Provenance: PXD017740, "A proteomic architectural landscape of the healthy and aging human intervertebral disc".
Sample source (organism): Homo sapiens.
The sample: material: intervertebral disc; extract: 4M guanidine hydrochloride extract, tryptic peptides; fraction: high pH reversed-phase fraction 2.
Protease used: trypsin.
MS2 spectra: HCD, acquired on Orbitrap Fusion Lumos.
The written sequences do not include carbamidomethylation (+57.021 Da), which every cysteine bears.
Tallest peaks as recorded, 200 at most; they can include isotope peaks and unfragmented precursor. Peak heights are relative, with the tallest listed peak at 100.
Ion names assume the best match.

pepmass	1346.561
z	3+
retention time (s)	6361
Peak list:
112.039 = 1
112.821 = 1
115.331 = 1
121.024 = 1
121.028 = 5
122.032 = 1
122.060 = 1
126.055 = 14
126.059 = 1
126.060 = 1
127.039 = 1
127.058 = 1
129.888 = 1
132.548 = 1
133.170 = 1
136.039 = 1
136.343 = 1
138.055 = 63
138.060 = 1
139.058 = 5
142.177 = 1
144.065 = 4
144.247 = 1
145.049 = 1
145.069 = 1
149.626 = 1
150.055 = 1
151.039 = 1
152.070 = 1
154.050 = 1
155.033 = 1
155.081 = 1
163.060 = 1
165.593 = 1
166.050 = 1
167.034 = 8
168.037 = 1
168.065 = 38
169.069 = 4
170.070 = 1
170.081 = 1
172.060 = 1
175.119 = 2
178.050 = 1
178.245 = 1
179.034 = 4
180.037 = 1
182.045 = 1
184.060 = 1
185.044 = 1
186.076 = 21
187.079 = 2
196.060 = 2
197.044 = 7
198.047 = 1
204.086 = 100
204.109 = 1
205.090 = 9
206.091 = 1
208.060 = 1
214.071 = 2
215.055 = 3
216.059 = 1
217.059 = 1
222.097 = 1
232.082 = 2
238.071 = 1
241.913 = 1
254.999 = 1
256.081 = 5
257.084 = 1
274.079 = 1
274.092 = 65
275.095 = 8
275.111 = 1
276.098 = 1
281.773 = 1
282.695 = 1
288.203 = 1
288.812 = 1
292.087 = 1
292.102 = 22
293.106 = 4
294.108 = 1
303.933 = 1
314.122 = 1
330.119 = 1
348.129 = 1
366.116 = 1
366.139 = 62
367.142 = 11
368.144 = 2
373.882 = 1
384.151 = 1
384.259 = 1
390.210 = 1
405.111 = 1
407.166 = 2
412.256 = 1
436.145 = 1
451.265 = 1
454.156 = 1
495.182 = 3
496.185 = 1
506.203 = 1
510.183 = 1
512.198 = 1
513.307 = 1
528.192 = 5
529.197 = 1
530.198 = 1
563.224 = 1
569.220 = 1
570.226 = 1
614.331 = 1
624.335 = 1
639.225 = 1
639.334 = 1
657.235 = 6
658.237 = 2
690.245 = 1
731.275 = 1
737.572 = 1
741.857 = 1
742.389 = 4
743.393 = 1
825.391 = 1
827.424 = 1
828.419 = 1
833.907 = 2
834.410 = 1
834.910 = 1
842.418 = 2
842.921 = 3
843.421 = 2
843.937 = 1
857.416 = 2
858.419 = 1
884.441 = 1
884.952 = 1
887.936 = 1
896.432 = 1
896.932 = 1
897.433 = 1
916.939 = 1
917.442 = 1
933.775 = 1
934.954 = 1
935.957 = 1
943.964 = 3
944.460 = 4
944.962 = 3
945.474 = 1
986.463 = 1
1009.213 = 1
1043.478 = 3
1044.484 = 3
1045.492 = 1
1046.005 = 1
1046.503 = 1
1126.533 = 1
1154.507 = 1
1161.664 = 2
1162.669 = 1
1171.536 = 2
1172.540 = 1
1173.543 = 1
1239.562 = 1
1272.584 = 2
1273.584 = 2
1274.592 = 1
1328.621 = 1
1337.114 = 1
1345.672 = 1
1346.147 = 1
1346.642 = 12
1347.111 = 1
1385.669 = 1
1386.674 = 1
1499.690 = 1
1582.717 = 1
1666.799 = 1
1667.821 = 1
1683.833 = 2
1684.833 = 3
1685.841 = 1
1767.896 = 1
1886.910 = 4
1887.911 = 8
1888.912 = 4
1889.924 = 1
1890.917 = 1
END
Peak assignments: 175.119: y1, 288.203: y2, 451.265: y3, 742.389: y5, 857.416: y6, 1043.478: y8, 1171.536: y9, 1272.584: y10, 412.256: b4, 384.259: a4, 138.055: HexNAc fragment, 144.065: HexNAc fragment, 168.065: HexNAc-2H2O, 186.076: HexNAc-H2O, 204.086: HexNAc, 366.139: HexHexNAc, 528.192: Hex2HexNAc, 842.418: Y0^2+, 943.964: Y1^2+, 1683.833: Y0, 1886.910: Y1, 139.058: HexNAc fragment M+1, 145.069: HexNAc fragment M+1, 169.069: HexNAc-2H2O M+1, 170.070: HexNAc-2H2O M+2, 187.079: HexNAc-H2O M+1, 205.090: HexNAc M+1, 206.091: HexNAc M+2, 367.142: HexHexNAc M+1, 368.144: HexHexNAc M+2, 529.197: Hex2HexNAc M+1, 530.198: Hex2HexNAc M+2, 743.393: y5 M+1, 842.921: Y0^2+ M+1, 843.421: Y0^2+ M+2, 858.419: y6 M+1, 944.460: Y1^2+ M+1, 944.962: Y1^2+ M+2, 1044.484: y8 M+1, 1045.492: y8 M+2, 1046.503: y8 M+3, 1172.540: y9 M+1, 1173.543: y9 M+2, 1273.584: y10 M+1, 1274.592: y10 M+2, 1684.833: Y0 M+1, 1685.841: Y0 M+2, 1887.911: Y1 M+1, 1888.912: Y1 M+2, 1889.924: Y1 M+3
Rank 1: LANLTQGEDQYYLR, glycosylated (about 2353 Da of glycan, composition uncertain), taking the precursor as the M+1 isotope peak, 90%